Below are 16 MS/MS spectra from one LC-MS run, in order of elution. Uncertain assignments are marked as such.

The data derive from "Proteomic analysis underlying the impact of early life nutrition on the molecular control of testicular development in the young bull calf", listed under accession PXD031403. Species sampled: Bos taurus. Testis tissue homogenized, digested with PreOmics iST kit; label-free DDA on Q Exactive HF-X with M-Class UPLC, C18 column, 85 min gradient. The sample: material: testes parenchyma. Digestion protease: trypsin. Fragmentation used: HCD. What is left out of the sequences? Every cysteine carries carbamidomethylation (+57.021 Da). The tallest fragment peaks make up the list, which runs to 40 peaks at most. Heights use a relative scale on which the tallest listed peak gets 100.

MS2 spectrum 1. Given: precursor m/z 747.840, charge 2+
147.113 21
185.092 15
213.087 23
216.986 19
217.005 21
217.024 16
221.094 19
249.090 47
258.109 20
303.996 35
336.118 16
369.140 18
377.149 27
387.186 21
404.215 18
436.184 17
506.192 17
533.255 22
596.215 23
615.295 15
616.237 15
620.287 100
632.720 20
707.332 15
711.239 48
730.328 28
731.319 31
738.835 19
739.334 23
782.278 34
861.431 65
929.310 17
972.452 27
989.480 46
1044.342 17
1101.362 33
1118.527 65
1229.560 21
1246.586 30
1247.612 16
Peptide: M[Oxidation]TQEQLQSEQEK
Estimated confidence: almost certain
Calculated mass: 1493.6668 Da | Organism: Bos taurus | Measured neutral mass: 1493.665 Da
Matched peaks:
mz,ion
147.113,y1
185.092,b2-CH4SO
221.094,a2
249.090,b2
258.109,int(QE)
377.149,b3
387.186,y3-NH3
404.215,y3
506.192,b4
533.255,y4
616.237,b5-H2O
620.287,y5
730.328,y6-H2O
731.319,y6-NH3
738.835,p-H2O++
739.334,p-NH3++
861.431,y7
972.452,y8-NH3
989.480,y8
1118.527,y9
1229.560,y10-NH3
1246.586,y10

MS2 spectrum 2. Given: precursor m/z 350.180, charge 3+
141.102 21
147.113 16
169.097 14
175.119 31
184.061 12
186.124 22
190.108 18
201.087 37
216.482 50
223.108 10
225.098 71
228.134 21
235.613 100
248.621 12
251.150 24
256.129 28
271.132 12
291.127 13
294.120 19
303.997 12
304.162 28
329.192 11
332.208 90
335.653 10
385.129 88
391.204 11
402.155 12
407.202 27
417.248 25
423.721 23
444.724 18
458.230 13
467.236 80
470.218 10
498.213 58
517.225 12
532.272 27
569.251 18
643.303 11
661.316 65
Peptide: YNVM[Oxidation]HVAAK
Estimated confidence: about even
Measured neutral mass: 1047.518 Da
Matched peaks:
mz,ion
147.113,y1

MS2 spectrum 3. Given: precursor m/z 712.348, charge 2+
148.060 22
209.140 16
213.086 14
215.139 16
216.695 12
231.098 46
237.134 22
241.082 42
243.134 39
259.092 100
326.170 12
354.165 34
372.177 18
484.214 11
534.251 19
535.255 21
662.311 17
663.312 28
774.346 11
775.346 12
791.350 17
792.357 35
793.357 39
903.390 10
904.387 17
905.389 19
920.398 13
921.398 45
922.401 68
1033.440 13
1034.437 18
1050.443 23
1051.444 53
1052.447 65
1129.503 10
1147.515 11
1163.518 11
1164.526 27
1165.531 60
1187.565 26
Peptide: HVEAQQAEENIR
Estimated confidence: about even
Measured neutral mass: 1422.681 Da
Matched peaks:
mz,ion
209.140,a2
237.134,b2
1187.565,y10

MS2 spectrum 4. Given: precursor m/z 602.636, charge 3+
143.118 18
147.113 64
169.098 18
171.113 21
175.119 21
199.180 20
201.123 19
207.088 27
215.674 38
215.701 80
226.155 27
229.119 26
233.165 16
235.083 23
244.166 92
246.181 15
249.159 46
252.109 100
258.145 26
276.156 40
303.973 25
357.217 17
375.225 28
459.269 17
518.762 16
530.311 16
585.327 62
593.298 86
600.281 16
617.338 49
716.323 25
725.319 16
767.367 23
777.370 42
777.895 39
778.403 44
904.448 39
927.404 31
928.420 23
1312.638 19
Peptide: HNPAVTGHQEQSYLPK
Estimated confidence: highly likely
Calculated mass: 1804.8856 Da | Organism: Bos taurus | Measured neutral mass: 1804.886 Da
Matched peaks:
mz,ion
147.113,y1
226.155,y2-H2O
235.083,b2-NH3
244.166,y2
252.109,b2
258.145,int(VTG)
600.281,b11++
716.323,b13-H2O++
777.895,y14++
778.403,y14++ isotope

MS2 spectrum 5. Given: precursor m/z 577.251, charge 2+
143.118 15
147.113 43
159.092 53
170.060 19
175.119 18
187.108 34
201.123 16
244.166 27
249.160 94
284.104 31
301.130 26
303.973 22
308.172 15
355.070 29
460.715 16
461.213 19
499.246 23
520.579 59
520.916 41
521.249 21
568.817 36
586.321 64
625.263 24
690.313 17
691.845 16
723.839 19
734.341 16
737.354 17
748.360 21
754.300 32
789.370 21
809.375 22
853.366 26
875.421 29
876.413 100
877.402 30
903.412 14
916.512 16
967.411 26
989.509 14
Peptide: WNVEM[Oxidation]ESSR
Estimated confidence: almost certain
Calculated mass: 1152.4870 Da | Organism: Bos taurus | Measured neutral mass: 1152.487 Da
Matched peaks:
mz,ion
159.092,imm(W)
175.119,y1
284.104,b2-NH3
301.130,b2
625.263,y5
754.300,y6
789.370,y7-CH4SO
853.366,y7
903.412,y8-CH4SO
967.411,y8

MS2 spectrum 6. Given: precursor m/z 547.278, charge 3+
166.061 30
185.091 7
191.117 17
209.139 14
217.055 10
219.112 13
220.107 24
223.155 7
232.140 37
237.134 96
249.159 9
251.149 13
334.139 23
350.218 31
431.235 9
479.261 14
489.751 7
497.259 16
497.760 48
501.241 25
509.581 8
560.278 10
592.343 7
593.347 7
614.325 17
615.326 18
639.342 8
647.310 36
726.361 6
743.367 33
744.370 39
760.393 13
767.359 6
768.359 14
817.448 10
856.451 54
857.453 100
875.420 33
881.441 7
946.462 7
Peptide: IHQENELHSYLTR
Estimated confidence: about even
Measured neutral mass: 1638.812 Da
Matched peaks:
mz,ion
223.155,a2
251.149,b2
501.241,b8++
509.581,y12+++
639.342,y5
Apparently also in the isolation window: FADLSEAANR [z=2] - b2 219.112, b3 334.139, y4 431.235, y5 560.278, y6 647.310, y7 760.393, y8 875.420, y9 946.462

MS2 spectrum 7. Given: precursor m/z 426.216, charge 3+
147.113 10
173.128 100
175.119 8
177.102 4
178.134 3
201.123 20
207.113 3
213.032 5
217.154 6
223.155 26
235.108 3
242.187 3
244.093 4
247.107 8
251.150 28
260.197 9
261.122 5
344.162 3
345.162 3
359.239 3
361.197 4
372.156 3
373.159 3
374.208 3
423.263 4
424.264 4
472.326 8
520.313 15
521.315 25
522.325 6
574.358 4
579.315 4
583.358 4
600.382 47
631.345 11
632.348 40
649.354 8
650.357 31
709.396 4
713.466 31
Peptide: FSGFEASHGPIK
Estimated confidence: highly likely
Calculated mass: 1275.6248 Da | Organism: Bos taurus | Measured neutral mass: 1275.626 Da
Matched peaks:
mz,ion
147.113,y1
207.113,a2
235.108,b2
242.187,y2-H2O
260.197,y2
709.396,y7

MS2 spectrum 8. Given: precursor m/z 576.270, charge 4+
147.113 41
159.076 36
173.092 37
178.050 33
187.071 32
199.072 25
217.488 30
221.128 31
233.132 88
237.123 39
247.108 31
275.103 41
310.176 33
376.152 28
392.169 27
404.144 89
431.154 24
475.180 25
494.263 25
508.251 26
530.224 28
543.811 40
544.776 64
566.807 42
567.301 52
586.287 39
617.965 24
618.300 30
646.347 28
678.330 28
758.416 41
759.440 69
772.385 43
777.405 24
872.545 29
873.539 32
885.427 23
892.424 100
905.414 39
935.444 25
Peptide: GETYTCVVGHEALPHM[Oxidation]VTER
Estimated confidence: about even
Measured neutral mass: 2301.051 Da
Matched peaks:
mz,ion
159.076,a2
187.071,b2
617.965,y16+++
618.300,y16+++ isotope
885.427,y7

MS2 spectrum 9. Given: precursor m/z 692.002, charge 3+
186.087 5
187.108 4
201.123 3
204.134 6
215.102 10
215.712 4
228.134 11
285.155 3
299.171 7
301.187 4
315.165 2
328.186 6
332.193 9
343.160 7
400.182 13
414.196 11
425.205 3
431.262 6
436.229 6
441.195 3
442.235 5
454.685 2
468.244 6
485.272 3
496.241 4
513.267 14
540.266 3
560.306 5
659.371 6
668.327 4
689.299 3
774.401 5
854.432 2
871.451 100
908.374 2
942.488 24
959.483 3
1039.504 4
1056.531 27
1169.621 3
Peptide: HGGPGGPEPELSPITEGSEAR
Estimated confidence: about even
Close rivals: LTDEDFSPFGSRGGLFSGGK [less likely]
Different peptides fit this precursor.
Measured neutral mass: 2072.984 Da
Matched peaks (first sequence):
mz,ion
689.299,b8
959.483,y9
Apparently also in the isolation window: VDINAPDVEVQGK [z=2] - y2 204.134, b2 215.102, b3 328.186, y3 332.193, y4 431.262, b5 513.267, y5 560.306, y6 659.371, y7 774.401, y8 871.451, y9 942.488, y10 1056.531, y11 1169.621

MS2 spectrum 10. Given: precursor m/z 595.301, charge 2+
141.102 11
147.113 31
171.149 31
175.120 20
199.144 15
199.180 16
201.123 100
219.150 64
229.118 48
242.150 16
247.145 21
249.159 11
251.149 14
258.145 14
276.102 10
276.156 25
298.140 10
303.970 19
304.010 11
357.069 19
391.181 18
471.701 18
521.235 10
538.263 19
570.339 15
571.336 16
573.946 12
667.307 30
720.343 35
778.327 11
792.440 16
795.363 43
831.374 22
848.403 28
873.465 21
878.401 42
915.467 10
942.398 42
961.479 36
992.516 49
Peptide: DILQETVDEK
Estimated confidence: almost certain
Calculated mass: 1188.5874 Da | Organism: Bos taurus | Measured neutral mass: 1188.587 Da
Matched peaks:
mz,ion
147.113,y1
201.123,a2
229.118,b2
258.145,y2-H2O
276.156,y2
391.181,y3
720.343,y6
831.374,y7-NH3
848.403,y7
961.479,y8
Apparently also in the isolation window: FVM[Oxidation]QEEFSR [z=2] - y1 175.120, b2 247.145, y4 538.263, y5 667.307, y6 795.363, y7 942.398

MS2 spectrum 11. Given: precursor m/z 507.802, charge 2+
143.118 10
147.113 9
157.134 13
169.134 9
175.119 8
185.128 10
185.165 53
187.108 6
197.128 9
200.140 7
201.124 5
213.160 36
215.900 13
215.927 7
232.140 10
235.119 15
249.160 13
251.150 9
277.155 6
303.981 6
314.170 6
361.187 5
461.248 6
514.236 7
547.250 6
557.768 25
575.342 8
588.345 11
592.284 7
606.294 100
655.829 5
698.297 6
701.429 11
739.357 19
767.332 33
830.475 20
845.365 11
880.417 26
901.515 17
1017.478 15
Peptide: IAELNSVIR
Estimated confidence: highly likely
Close rivals: IAELVKGER [less likely]
Different peptides fit this precursor.
Calculated mass: 1013.5869 Da | Organism: Bos taurus | Measured neutral mass: 1013.589 Da
Matched peaks (first sequence):
mz,ion
157.134,a2
175.119,y1
185.128,b2
314.170,b3
588.345,y5
701.429,y6
830.475,y7
901.515,y8
Apparently also in the isolation window: IVVPPHLGYGEEGR [z=3] - b2 213.160, y2 232.140, y5 547.250, y7 767.332, y8 880.417, y9 1017.478

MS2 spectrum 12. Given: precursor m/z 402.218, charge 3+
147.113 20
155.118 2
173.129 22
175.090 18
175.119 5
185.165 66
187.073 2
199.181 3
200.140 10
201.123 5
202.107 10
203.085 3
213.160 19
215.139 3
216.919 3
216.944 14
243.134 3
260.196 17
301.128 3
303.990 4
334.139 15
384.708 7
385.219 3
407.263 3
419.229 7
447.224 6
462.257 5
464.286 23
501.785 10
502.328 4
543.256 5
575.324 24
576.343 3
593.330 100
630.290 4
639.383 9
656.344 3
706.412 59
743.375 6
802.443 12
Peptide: AMSLYHEIIK
Estimated confidence: almost certain
Calculated mass: 1203.6322 Da | Organism: Bos taurus | Measured neutral mass: 1203.632 Da
Matched peaks:
mz,ion
147.113,y1
175.090,a2
203.085,b2
260.196,y2
501.785,y8++
502.328,y4
639.383,y5
802.443,y6

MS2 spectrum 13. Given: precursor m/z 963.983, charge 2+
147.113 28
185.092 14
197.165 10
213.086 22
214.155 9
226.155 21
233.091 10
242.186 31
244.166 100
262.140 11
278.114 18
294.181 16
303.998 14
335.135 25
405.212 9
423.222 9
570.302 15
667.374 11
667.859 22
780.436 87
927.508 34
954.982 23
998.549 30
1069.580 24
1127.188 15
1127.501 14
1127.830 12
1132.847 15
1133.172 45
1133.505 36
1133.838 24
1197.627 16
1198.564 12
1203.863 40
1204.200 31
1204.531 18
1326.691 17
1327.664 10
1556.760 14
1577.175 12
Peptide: QLETEEQAAFPLGGPSPR
Estimated confidence: highly likely
Calculated mass: 1925.9483 Da | Organism: Bos taurus | Measured neutral mass: 1925.951 Da
Matched peaks:
mz,ion
214.155,a2
570.302,y6
780.436,y8
927.508,y9
954.982,p-H2O++
998.549,y10
1069.580,y11
1197.627,y12
1326.691,y13
1556.760,y15

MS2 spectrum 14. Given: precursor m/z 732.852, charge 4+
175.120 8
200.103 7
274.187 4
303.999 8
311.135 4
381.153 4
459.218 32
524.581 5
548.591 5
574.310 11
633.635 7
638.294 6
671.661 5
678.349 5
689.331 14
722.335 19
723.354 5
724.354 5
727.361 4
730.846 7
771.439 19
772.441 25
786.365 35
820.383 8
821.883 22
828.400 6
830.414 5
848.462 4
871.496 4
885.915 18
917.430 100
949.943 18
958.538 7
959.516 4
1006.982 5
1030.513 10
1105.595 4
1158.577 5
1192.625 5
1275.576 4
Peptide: DQHDTFFLRDPAQAQQLPMDYVHR
Estimated confidence: almost certain
Calculated mass: 2927.3773 Da | Organism: Bos taurus | Measured neutral mass: 2927.379 Da
Matched peaks:
mz,ion
175.120,y1
200.103,int(AQ)
381.153,b3
459.218,y7++
524.581,b13+++
574.310,y4
633.635,b16+++
638.294,b10++
689.331,y5
722.335,b12++
786.365,b13++
820.383,y6
821.883,b14++
885.915,b15++
917.430,y7
949.943,b16++
1030.513,y8
1158.577,y9
1275.576,b10

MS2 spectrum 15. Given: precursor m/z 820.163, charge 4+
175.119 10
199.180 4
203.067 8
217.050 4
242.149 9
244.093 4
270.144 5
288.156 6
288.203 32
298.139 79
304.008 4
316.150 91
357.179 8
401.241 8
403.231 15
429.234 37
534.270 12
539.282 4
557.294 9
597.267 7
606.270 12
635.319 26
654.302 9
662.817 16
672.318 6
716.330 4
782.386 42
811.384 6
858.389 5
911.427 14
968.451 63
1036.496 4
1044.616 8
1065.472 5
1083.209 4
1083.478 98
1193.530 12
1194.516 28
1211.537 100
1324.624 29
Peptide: LSQTSNVDKEEEAVAIEM[Oxidation]NEPVQLTFALR
Estimated confidence: about even
Measured neutral mass: 3276.623 Da
Matched peaks:
mz,ion
175.119,y1
288.203,y2
716.330,b13++
782.386,y13++
1044.616,y9
Apparently also in the isolation window: DSLLQDGEFTMDLR [z=2] - b2 203.067, b3 316.150, y3 403.231, b4 429.234, y4 534.270, b5 557.294, y5 635.319, b6 672.318, y7 911.427, y8 968.451, y9 1083.478, y10 1211.537, y11 1324.624

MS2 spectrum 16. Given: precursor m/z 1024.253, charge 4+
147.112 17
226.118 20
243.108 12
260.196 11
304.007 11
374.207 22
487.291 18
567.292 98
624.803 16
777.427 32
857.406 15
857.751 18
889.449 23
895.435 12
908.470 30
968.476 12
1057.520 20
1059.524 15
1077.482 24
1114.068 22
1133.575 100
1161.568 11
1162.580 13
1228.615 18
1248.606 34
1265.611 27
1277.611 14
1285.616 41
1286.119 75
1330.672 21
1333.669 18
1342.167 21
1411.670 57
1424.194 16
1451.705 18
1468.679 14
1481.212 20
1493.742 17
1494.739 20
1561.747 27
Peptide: TFPNHYSIVTGLYPESHGIIDNNIYDPQMNANFALK
Estimated confidence: highly likely
Calculated mass: 4092.9680 Da | Organism: Bos taurus | Measured neutral mass: 4092.983 Da
Matched peaks:
mz,ion
147.112,y1
226.118,int(PQ)
260.196,y2
374.207,int(LYP)
567.292,y10++
624.803,y11++
777.427,y7
857.406,b23+++
895.435,b16-NH3++
908.470,y8
1057.520,b19++
1059.524,b9
1114.068,b20++
1133.575,y10
1162.580,b21-H2O++
1228.615,b22++
1248.606,y11
1285.616,b23++
1286.119,b23++ isotope
1330.672,b12
1333.669,b24-NH3++
1342.167,b24++
1411.670,y12
1481.212,b26++
1493.742,b13
1494.739,b13 isotope